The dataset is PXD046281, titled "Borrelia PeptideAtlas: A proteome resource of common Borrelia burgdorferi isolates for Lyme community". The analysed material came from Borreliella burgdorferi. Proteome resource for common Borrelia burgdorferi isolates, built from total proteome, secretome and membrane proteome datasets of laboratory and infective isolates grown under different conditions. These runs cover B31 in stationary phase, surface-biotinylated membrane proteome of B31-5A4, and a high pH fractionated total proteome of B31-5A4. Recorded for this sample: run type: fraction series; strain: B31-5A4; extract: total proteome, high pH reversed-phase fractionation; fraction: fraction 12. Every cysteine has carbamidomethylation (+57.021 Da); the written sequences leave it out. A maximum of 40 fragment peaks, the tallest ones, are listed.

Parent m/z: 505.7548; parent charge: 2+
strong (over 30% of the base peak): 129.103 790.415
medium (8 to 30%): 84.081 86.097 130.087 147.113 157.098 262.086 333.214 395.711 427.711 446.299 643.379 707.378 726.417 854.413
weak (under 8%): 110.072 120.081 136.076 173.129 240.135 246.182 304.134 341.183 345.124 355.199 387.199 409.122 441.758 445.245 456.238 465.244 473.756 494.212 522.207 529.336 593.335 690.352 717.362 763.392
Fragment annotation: a2 129.103, y7-CH4SO 790.415, b2 157.098, y1 147.113, y7 854.413, y6 707.378, y3 333.214, y6-CH4SO 643.379, y1-NH3 130.087, y4 446.299, imm(K-NH3) 84.081, imm(L/I) 86.097, int. M[Oxidation]N 262.086, y7-CH4SO²⁺ 395.711, y7²⁺ 427.711, y5 593.335, y2 246.182, int. M[Oxidation]NM[Oxidation] 409.122, b3 304.134, p-CH4SO²⁺ 473.756, b3-CH4SO 240.135, y5-CH4SO 529.336, int. M[Oxidation]NM[Oxidation]I 522.207, y6-NH3 690.352
Peptide: GVM[Oxidation]NM[Oxidation]ISVK
Confidence in the match: confident
Competing matches: nothing close
Mods: oxidation on M3 and oxidation on M5
Theoretical neutral mass: 1009.4936 Da
Share of listed intensity explained: 87%